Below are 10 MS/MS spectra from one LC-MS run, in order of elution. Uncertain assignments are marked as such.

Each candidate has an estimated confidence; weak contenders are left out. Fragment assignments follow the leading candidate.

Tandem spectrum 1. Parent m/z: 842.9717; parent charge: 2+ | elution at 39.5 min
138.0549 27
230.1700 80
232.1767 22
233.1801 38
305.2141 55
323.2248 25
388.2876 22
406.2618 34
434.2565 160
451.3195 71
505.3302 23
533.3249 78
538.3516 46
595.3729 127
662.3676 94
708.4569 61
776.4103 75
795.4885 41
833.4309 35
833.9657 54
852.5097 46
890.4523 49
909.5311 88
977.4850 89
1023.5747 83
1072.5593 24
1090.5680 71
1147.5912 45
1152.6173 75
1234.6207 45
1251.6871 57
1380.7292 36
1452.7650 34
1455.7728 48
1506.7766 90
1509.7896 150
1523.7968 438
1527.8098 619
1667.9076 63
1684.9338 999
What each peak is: 451.32 (y(1)+) | 538.35 (y(2)+) | 595.37 (y(3)+) | 708.46 (y(4)+) | 795.49 (y(5)+) | 852.51 (y(6)+) | 909.53 (y(7)+) | 1023.57 (y(8)+) | 1152.62 (y(9)+) | 1251.69 (y(10)+) | 434.26 (b(1)+) | 533.32 (b(2)+) | 662.37 (b(3)+) | 776.41 (b(4)+) | 833.43 (b(5)+) | 890.45 (b(6)+) | 977.49 (b(7)+) | 1090.57 (b(8)+) | 1147.59 (b(9)+) | 1234.62 (b(10)+) | 1072.56 (b(8)-H2O+) | 406.26 (a(1)+) | 505.33 (a(2)+) | 833.97 (precursor-H2O++) | 1684.93 (precursor+) | 305.21 (tag ion)
Leading candidate: (tmtpro)-EVENGGSLGSK(tmtpro)
Est. probability: 99%

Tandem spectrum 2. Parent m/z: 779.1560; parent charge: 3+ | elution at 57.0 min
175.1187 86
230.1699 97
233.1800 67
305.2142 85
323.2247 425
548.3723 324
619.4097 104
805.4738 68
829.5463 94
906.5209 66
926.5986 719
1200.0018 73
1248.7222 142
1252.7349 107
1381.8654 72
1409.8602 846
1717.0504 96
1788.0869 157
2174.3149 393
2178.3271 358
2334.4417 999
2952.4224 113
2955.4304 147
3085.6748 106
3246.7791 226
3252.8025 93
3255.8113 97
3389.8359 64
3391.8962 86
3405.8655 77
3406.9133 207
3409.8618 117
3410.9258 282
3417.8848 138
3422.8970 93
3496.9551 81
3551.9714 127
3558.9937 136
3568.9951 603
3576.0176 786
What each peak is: 548.37 (y(2)+) | 619.41 (y(3)+) | 829.55 (y(5)+) | 926.60 (y(6)+) | 805.47 (b(6)+) | 906.52 (b(7)+) | 1409.86 (b(9)+) | 1717.05 (b(12)+) | 1788.09 (b(13)+) | 1381.87 (a(9)+) | 305.21 (tag ion)
Leading candidate: (tmtpro)-TASGALTAK(tmtpro)PPLAPK(tmtpro)
Est. probability: 90%

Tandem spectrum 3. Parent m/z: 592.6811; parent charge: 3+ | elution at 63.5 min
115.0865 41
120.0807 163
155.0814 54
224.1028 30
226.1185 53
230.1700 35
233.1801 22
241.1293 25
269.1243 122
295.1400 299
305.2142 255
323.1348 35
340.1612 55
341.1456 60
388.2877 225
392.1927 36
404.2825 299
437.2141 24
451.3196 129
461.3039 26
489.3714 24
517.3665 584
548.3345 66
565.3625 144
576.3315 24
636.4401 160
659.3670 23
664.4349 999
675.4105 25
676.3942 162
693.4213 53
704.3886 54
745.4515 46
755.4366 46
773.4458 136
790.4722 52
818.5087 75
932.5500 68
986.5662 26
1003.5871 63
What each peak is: 451.32 (y(1)+) | 565.36 (y(2)+) | 676.39 (y(3)+) | 773.45 (y(4)+) | 404.28 (b(1)+) | 517.37 (b(2)+) | 664.43 (b(3)+) | 818.51 (b(5)+) | 932.55 (b(6)+) | 1003.59 (b(7)+) | 548.33 (y(2)-NH3+) | 659.37 (y(3)-NH3+) | 755.44 (y(4)-H2O+) | 986.57 (b(7)-NH3+) | 489.37 (a(2)+) | 636.44 (a(3)+) | 155.08 (internal PG) | 269.12 (internal PGN) | 323.13 (internal PQ(-nh3)N) | 340.16 (internal PGNA) | 437.21 (internal PGNAP) | 120.08 (imm(F)) | 305.21 (tag ion)
Leading candidate: (tmtpro)-VLFPGNAPQ(-nh3)NK(tmtpro)
Est. probability: 50%
Also possible: (tmtpro)-VLFPGNAPQN(-nh3)K(tmtpro) (prob. 10%); none of these (prob. 40%)

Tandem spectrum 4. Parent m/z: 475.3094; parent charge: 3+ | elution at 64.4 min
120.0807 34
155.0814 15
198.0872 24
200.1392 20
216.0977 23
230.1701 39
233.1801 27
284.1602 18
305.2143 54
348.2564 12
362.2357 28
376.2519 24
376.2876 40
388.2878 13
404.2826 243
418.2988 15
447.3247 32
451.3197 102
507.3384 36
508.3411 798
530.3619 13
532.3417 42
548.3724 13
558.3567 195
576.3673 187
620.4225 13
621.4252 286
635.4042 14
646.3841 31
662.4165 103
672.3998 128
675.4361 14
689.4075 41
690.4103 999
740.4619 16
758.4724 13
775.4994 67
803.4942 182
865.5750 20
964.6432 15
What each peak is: 451.32 (y(1)+) | 508.34 (y(2)+) | 621.43 (y(3)+) | 404.28 (b(1)+) | 576.37 (b(3)+) | 690.41 (b(4)+) | 803.49 (b(5)+) | 558.36 (b(3)-H2O+) | 672.40 (b(4)-H2O+) | 376.29 (a(1)+) | 447.32 (a(2)+) | 548.37 (a(3)+) | 662.42 (a(4)+) | 775.50 (a(5)+) | 198.09 (internal TN-H2O) | 216.10 (internal TN) | 305.21 (tag ion)
Leading candidate: (tmtpro)-VATNILGK(tmtpro)
Est. probability: 99%

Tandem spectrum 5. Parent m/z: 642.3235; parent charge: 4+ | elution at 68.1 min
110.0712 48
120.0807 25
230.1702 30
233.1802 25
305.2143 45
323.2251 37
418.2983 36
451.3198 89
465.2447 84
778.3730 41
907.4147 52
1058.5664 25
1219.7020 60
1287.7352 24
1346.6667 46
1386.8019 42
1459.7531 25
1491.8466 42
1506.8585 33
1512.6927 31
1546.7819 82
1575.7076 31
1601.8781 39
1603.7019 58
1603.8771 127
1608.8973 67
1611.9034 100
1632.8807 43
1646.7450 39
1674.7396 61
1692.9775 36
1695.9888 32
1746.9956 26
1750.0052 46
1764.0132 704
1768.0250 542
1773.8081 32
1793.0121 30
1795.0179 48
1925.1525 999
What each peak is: no assignments
Leading candidate: not identified

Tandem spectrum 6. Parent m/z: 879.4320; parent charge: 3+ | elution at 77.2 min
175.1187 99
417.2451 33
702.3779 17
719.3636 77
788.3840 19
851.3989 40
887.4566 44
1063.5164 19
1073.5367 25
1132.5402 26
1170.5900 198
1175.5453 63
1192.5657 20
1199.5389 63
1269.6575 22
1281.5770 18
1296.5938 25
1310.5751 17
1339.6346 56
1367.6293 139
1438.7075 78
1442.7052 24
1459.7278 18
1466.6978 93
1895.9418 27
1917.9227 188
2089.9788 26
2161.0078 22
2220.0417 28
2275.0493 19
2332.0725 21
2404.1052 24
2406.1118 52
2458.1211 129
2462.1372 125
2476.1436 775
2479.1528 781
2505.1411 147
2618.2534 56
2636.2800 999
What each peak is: no assignments
Leading candidate: unknown

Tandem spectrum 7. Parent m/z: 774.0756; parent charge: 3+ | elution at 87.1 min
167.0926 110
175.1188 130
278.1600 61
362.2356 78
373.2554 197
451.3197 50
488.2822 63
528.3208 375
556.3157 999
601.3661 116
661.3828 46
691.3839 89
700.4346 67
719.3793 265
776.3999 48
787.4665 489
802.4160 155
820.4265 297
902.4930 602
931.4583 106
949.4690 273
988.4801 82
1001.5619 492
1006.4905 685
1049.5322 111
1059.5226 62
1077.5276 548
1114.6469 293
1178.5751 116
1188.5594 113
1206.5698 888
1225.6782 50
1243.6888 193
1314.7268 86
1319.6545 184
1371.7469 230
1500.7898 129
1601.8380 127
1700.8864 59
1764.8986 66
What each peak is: 175.12 (y(1)+) | 373.26 (y(3)+) | 488.28 (y(4)+) | 601.37 (y(5)+) | 700.43 (y(6)+) | 787.47 (y(7)+) | 902.49 (y(8)+) | 1001.56 (y(9)+) | 1114.65 (y(10)+) | 1243.69 (y(11)+) | 1314.73 (y(12)+) | 1371.75 (y(13)+) | 1500.79 (y(14)+) | 1601.84 (y(15)+) | 1764.90 (y(16)+) | 362.24 (b(1)+) | 556.32 (b(2)+) | 719.38 (b(3)+) | 820.43 (b(4)+) | 949.47 (b(5)+) | 1006.49 (b(6)+) | 1077.53 (b(7)+) | 1206.57 (b(8)+) | 1319.65 (b(9)+) | 1225.68 (y(11)-H2O+) | 802.42 (b(4)-H2O+) | 931.46 (b(5)-H2O+) | 988.48 (b(6)-H2O+) | 1059.52 (b(7)-H2O+) | 1188.56 (b(8)-H2O+) | 528.32 (a(2)+) | 691.38 (a(3)+) | 1049.53 (a(7)+) | 1178.58 (a(8)+)
Leading candidate: (tmtpro)-GH(cam)YTEGAELVDSVLDVVR
Est. probability: 90%

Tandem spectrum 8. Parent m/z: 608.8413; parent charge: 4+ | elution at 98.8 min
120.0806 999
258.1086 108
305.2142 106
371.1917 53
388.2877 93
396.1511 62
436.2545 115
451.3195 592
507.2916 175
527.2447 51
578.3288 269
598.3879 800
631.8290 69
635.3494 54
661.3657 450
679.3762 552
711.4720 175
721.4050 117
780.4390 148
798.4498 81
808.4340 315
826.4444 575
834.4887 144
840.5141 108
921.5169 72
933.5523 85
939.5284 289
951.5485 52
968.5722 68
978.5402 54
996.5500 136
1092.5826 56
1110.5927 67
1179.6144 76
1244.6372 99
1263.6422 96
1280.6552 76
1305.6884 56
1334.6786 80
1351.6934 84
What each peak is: 451.32 (y(1)+) | 598.39 (y(2)+) | 711.47 (y(3)+) | 840.51 (y(4)+) | 968.57 (y(5)+) | 436.25 (b(1)+) | 507.29 (b(2)+) | 578.33 (b(3)+) | 679.38 (b(4)+) | 826.44 (b(5)+) | 939.53 (b(6)+) | 996.55 (b(7)+) | 1110.59 (b(8)+) | 1179.61 (b(9)+) | 1280.66 (b(10)+) | 1351.69 (b(11)+) | 951.55 (y(5)-NH3+) | 661.37 (b(4)-H2O+) | 808.43 (b(5)-H2O+) | 921.52 (b(6)-H2O+) | 978.54 (b(7)-H2O+) | 1092.58 (b(8)-H2O+) | 1263.64 (b(10)-NH3+) | 1334.68 (b(11)-NH3+) | 798.45 (a(5)+) | 258.11 (internal QE) | 371.19 (internal IQE) | 120.08 (imm(F)) | 305.21 (tag ion)
Leading candidate: (tmtpro)-MAATFIGNS(-h2o)TAIQELFK(tmtpro)
Est. probability: 45%
Also possible: (tmtpro)-MAATFIGNST(-h2o)AIQELFK(tmtpro) (prob. 40%)

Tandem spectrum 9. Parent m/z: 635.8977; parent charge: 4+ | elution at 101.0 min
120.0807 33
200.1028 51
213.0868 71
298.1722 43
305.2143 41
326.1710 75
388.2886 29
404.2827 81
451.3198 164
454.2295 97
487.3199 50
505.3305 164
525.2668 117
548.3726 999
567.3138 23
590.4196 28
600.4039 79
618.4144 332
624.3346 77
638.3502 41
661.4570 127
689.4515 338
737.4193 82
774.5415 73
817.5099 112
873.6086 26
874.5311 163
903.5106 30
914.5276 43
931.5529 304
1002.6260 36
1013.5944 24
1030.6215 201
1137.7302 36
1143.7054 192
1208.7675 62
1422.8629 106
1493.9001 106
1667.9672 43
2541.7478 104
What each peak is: 451.32 (y(1)+) | 548.37 (y(2)+) | 661.46 (y(3)+) | 774.54 (y(4)+) | 873.61 (y(5)+) | 404.28 (b(1)+) | 505.33 (b(2)+) | 618.41 (b(3)+) | 689.45 (b(4)+) | 817.51 (b(5)+) | 874.53 (b(6)+) | 931.55 (b(7)+) | 1030.62 (b(8)+) | 1143.71 (b(9)+) | 1667.97 (b(14)+) | 487.32 (b(2)-H2O+) | 600.40 (b(3)-H2O+) | 914.53 (b(7)-NH3+) | 1013.59 (b(8)-NH3+) | 590.42 (a(3)+) | 1002.63 (a(8)+) | 200.10 (internal AQ) | 213.09 (internal PN(deam)) | 326.17 (internal LPN(deam)) | 454.23 (internal PN(deam)IQ) | 525.27 (internal PN(deam)IQA) | 624.33 (internal PN(deam)IQAV) | 305.21 (tag ion)
Leading candidate: (tmtpro)-VTIAQGGVLPN(deam)IQAVLLPK(tmtpro)
Est. probability: 80%
Also possible: (tmtpro)-VTIAQGGVLPNIQ(deam)AVLLPK(tmtpro) (prob. 10%)

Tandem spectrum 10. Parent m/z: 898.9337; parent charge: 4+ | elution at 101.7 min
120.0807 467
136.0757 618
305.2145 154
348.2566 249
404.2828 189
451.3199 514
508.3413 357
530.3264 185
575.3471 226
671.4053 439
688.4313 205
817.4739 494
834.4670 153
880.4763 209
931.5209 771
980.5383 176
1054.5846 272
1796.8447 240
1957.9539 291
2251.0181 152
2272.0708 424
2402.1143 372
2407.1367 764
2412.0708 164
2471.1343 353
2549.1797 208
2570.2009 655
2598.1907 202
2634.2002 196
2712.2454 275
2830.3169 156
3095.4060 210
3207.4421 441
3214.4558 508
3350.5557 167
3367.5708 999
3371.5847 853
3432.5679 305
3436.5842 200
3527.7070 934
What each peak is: no assignments
Leading candidate: unknown

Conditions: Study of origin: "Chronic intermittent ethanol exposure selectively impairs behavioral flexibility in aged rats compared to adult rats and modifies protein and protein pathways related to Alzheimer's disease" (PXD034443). The specimen is from Rattus norvegicus. Sample conditions: material: hippocampus; time: aged (70 weeks old at start); tmt mix: ethanol gavage and water gavage rats; fraction: 19. The protein sample was treated with trypsin for digestion. Note that the instrument was Q Exactive HF.